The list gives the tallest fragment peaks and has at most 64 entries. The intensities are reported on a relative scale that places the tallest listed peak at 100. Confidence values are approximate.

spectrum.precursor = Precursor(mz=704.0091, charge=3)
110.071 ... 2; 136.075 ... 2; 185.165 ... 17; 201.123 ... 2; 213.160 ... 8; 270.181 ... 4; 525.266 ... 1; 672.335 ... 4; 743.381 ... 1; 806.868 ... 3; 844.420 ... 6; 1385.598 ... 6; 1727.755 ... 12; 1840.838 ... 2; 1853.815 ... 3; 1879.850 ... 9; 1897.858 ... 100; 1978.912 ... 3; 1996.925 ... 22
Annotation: 525.266 = y5, 672.335 = y6, 844.420 = y8, 1385.598 = y13, 806.868 = y15(2+), 1727.755 = y16, 1840.838 = y17, 1897.858 = y18, 1996.925 = y19, 213.160 = b2, 270.181 = b3, 1879.850 = y18-18, 1978.912 = y19-18, 185.165 = a2, 201.123 = int(VT), 136.075 = imm Y
Call: IVGLDQVTGMTETAFGSAYK and a sodium ion in place of a proton (+21.982 Da), position not fixed by the fragments (high, 90%)
Protein match: Myosin-10 (MYH10, P35580)
Species: Homo sapiens
Precursor neutral mass: 2109.005 Da

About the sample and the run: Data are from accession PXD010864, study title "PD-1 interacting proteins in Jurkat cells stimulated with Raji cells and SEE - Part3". Species sampled: Homo sapiens. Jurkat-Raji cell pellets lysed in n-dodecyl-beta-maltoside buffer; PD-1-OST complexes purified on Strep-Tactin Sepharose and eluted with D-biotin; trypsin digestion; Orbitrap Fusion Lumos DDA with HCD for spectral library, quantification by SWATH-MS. Conditions of this sample: strain: Jurkat T cells with Raji B cells; material: cell lysate; extract: Strep-Tactin affinity purification of PD-1 complexes. Proteins were subjected to digestion with trypsin. Note that the instrument was Orbitrap Fusion Lumos. The software merged each recognised isotope cluster into one peak at charge 1.